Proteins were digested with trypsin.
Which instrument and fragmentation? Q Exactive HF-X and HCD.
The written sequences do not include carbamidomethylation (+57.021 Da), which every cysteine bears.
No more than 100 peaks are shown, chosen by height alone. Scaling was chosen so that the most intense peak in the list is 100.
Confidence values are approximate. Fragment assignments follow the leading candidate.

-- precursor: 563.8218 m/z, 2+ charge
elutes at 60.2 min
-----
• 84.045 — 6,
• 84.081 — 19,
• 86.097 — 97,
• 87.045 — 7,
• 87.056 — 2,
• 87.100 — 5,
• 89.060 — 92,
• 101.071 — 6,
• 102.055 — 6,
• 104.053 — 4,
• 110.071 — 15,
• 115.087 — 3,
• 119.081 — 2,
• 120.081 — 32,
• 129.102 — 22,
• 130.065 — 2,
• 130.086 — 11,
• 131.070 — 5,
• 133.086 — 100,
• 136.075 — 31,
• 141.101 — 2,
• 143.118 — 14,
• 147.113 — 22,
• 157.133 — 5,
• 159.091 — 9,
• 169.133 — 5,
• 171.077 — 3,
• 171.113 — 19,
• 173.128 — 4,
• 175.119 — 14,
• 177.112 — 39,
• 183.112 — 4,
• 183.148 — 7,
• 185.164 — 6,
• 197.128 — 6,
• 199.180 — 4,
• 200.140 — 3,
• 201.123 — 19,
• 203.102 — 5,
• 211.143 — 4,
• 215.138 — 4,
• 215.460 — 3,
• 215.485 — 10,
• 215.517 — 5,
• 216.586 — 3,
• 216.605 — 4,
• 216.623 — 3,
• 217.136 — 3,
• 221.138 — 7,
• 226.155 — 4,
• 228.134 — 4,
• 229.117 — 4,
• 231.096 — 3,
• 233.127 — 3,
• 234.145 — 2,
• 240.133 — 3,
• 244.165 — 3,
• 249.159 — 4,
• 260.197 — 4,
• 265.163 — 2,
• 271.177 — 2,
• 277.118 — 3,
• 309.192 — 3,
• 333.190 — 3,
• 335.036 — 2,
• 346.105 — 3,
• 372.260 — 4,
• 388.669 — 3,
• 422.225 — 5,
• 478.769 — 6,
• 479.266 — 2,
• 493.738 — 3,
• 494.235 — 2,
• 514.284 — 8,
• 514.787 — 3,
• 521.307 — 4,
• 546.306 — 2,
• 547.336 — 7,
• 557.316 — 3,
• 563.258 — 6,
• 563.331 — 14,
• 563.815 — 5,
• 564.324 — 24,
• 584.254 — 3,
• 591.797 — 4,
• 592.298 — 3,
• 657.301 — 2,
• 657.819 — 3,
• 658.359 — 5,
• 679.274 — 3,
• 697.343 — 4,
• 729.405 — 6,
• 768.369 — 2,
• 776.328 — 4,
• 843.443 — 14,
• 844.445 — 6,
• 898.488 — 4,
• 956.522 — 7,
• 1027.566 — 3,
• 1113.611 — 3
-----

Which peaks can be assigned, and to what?
| m/z | ion |
|---|---|
| 147.11 | y(1) |
| 260.20 | y(2) |
| 521.31 | y(4) |
| 658.36 | y(5) |
| 729.41 | y(6) |
| 843.44 | y(7) |
| 422.23 | y(7)++ |
| 956.52 | y(8) |
| 478.77 | y(8)++ |
| 1027.57 | y(9) |
| 514.28 | y(9)++ |
| 171.11 | b(2) |
| 129.10 | y(1)-H2O |
| 130.09 | y(1)-NH3 |
| 143.12 | a(2) |
| 84.08 | K-NH3 immonium |
| 86.10 | L/I immonium |
| 87.06 | N immonium |
| 110.07 | H immonium |
| 120.08 | F immonium |
| 87.10 | L/I immonium 13C |
| 479.27 | y(8)++ 13C |
| 514.79 | y(9)++ 13C |
| 844.45 | y(7) 13C |

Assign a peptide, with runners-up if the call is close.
{"VAINAHNFLK": "almost certain, 99%"}

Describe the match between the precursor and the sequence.
We calculate m/z 563.8220, so the error is -0.4 ppm.

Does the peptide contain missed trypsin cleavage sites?
It has none.

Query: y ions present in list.
y1, y2, y4, y5, y6, y7, y8 and y9.